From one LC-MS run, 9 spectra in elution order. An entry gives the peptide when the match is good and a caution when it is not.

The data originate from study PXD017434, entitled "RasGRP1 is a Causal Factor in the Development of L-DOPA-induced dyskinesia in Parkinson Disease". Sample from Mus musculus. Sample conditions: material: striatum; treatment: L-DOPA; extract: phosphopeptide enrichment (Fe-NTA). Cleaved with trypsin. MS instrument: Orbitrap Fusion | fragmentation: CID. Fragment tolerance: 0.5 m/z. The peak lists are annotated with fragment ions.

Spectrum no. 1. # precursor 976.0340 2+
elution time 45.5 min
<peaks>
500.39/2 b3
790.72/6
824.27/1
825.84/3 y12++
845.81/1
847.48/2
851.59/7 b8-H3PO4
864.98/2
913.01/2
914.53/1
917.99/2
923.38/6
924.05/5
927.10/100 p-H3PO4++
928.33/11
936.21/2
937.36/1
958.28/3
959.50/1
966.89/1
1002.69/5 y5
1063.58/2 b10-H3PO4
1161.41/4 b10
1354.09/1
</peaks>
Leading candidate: [+229.1629]-AAQGPAGS[+79.9663]PDK[+229.1629]GK[+229.1629] - 90%
PTMs: a TMT 6/10/11-plex tag on the N-terminus, phosphorylation on S8, a TMT 6/10/11-plex tag on K11 and a TMT 6/10/11-plex tag on K13; Monoisotopic mass: 1950.0544 Da; Cleavages seen: 4 of 12; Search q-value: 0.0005; Precursor neutral mass: 1950.053 Da

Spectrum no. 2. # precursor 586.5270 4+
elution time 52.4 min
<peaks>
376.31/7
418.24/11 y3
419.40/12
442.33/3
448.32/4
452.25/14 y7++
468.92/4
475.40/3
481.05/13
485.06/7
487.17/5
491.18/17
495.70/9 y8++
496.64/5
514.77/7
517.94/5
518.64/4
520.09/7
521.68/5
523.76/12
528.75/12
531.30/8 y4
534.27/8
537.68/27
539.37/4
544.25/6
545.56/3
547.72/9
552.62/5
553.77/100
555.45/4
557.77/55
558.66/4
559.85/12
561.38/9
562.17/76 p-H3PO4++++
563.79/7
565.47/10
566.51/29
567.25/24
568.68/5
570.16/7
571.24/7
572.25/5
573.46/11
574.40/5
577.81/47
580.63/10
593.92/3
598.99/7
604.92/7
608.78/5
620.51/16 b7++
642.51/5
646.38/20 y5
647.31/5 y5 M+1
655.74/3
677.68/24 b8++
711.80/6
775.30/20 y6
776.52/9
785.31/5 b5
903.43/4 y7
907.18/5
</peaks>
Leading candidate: [+229.1629]-GTDDS[+79.9663]PK[+229.1629]NSQEDLQDR - 80%; [+229.1629]-GT[+79.9663]DDSPK[+229.1629]NSQEDLQDR - 15%
The fragments leave the site open.
Precursor neutral mass: 2342.079 Da

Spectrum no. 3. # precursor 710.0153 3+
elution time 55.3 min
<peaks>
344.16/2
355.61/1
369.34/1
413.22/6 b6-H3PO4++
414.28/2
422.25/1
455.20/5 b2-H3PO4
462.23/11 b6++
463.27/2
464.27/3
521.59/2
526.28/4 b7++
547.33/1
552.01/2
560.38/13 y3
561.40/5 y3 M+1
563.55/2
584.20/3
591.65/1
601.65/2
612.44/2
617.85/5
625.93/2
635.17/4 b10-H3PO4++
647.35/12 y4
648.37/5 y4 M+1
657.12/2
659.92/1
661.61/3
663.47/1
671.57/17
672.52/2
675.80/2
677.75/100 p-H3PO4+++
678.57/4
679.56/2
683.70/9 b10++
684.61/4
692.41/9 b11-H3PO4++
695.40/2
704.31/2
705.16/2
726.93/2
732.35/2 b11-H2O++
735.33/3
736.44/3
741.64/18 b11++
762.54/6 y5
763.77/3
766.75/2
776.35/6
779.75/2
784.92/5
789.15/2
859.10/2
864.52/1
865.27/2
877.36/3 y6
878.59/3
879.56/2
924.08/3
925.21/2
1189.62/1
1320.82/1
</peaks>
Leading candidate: [+229.1629]-RS[+79.9663]PSADQSLDDSPSK[+229.1629] - 85%; [+229.1629]-RSPS[+79.9663]ADQSLDDSPSK[+229.1629] - 10%
The fragments leave the site open.
PTMs: a TMT 6/10/11-plex tag on the N-terminus, phosphorylation on S2 and a TMT 6/10/11-plex tag on K15; Monoisotopic mass: 2127.0251 Da; Cleavages seen: 6 of 14; Precursor neutral mass: 2127.024 Da

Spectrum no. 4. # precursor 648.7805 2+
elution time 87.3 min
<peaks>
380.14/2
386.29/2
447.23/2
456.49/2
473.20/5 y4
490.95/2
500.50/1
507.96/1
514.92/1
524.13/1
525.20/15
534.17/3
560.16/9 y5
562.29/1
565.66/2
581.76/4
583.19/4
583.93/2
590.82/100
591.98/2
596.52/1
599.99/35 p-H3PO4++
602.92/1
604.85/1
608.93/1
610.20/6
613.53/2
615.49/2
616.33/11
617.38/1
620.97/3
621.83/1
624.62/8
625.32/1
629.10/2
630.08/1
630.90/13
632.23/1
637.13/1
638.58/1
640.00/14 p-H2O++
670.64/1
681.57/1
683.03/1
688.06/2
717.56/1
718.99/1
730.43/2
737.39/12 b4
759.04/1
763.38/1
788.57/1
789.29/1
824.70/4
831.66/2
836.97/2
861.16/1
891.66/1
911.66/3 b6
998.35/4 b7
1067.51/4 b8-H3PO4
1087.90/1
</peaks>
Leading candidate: [+229.1629]-DYTQSSSS[+79.9663]L - 70%; [+229.1629]-DYTQSSS[+79.9663]SL - 25%; [+229.1629]-DYTQSS[+79.9663]SSL - 5%
The fragments leave the site open.
Precursor neutral mass: 1295.546 Da

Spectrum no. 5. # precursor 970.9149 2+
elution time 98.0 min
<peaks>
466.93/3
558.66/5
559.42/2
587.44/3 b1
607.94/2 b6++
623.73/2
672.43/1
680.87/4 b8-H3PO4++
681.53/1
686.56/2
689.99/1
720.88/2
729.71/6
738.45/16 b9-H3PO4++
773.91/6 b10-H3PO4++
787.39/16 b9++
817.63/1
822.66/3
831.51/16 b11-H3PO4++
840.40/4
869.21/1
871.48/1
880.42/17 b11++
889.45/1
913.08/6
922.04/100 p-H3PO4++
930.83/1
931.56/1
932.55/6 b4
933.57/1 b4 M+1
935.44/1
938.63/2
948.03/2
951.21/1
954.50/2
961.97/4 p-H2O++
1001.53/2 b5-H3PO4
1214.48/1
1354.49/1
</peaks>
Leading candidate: [+229.1629]-K[+229.1629]VMDS[+79.9663]DEDDADY - 99%
PTMs: a TMT 6/10/11-plex tag on the N-terminus, a TMT 6/10/11-plex tag on K1 and phosphorylation on S5; Monoisotopic mass: 1939.8164 Da; Cleavages seen: 5 of 11; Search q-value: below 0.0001; Precursor neutral mass: 1939.815 Da

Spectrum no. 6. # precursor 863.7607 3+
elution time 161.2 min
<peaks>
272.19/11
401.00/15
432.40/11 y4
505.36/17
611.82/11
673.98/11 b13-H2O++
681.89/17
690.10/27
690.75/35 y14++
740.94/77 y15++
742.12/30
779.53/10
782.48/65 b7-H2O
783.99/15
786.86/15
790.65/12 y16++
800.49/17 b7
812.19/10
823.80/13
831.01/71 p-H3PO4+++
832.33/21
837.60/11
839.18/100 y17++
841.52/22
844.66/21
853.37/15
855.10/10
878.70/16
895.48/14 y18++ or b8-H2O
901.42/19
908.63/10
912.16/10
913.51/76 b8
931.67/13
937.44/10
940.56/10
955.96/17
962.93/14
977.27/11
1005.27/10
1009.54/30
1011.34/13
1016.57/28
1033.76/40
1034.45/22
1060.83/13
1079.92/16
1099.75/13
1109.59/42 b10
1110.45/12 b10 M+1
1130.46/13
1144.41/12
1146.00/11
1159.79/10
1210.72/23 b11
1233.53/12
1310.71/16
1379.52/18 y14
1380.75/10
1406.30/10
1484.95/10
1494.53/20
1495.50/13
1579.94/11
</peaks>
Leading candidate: [+229.1629]-NAAGEAGLPVTPGSGPWGS[+79.9663]AASLGR - 60%; [+229.1629]-NAAGEAGLPVTPGS[+79.9663]GPWGSAASLGR - 15%; [+229.1629]-NAAGEAGLPVTPGSGPWGSAAS[+79.9663]LGR - 10%
The fragments leave the site open.
Precursor neutral mass: 2588.260 Da

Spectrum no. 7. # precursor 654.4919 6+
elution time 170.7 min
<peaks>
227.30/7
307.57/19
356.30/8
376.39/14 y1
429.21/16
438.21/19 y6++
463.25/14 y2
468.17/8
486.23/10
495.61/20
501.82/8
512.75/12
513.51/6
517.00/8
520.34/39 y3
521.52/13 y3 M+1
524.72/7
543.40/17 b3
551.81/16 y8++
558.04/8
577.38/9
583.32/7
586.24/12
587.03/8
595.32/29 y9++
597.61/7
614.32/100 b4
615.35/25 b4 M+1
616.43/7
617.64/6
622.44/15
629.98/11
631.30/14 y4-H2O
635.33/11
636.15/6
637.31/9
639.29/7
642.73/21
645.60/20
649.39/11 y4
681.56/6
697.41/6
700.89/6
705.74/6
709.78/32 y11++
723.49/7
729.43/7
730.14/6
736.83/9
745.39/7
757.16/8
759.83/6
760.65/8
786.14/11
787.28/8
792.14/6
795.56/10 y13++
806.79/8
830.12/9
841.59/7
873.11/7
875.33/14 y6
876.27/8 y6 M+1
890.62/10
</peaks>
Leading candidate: [+229.1629]-AELAPETTETPVET[+79.9663]PETVQATDLSLNPEEGSK[+229.1629] - 30%; [+229.1629]-AELAPETTET[+79.9663]PVETPETVQATDLSLNPEEGSK[+229.1629] - 25%; [+229.1629]-AELAPET[+79.9663]TETPVETPETVQATDLSLNPEEGSK[+229.1629] - 10%; [+229.1629]-AELAPETTETPVETPETVQATDLS[+79.9663]LNPEEGSK[+229.1629] - 10%
The fragments leave the site open.
Precursor neutral mass: 3920.908 Da

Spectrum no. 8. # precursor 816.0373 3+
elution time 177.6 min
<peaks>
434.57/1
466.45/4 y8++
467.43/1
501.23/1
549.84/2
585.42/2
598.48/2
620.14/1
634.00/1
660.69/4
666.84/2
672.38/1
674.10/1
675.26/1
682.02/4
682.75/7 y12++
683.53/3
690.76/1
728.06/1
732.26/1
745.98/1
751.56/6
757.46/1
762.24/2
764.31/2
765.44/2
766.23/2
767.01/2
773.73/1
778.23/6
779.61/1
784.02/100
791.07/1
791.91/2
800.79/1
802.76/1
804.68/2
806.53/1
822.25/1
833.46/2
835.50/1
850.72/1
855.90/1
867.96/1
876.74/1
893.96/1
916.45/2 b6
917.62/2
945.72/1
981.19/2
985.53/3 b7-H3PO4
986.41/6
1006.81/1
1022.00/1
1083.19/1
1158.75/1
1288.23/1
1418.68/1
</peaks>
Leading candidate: [+229.1629]-SPFEIIS[+79.9663]PPAS[+79.9663]PPEM[+15.9949]TGQR - 70%; [+229.1629]-SPFEIIS[+79.9663]PPASPPEM[+15.9949]T[+79.9663]GQR - 15%
The fragments leave the site open.
Precursor neutral mass: 2445.090 Da

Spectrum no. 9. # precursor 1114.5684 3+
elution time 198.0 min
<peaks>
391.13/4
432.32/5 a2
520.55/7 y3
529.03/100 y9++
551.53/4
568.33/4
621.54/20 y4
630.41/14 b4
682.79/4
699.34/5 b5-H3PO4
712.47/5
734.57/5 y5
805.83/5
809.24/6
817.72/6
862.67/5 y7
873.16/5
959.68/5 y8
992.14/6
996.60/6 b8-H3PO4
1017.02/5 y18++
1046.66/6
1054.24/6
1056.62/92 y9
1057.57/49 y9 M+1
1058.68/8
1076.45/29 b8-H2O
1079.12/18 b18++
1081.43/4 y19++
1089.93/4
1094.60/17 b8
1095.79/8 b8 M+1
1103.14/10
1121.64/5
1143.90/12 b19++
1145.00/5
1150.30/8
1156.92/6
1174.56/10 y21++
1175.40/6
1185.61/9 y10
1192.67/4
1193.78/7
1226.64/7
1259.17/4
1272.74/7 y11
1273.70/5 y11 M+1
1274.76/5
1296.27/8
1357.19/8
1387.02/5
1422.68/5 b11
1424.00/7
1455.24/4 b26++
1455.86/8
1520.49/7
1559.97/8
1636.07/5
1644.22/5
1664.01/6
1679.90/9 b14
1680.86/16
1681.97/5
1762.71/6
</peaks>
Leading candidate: [+229.1629]-TEAVS[+79.9663]PTVSQLSAVFENSEPPGALTSGK[+229.1629] - 90%
PTMs: a TMT 6/10/11-plex tag on the N-terminus, phosphorylation on S5 and a TMT 6/10/11-plex tag on K28; Monoisotopic mass: 3340.6845 Da; Cleavages seen: 16 of 27; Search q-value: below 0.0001; Precursor neutral mass: 3340.683 Da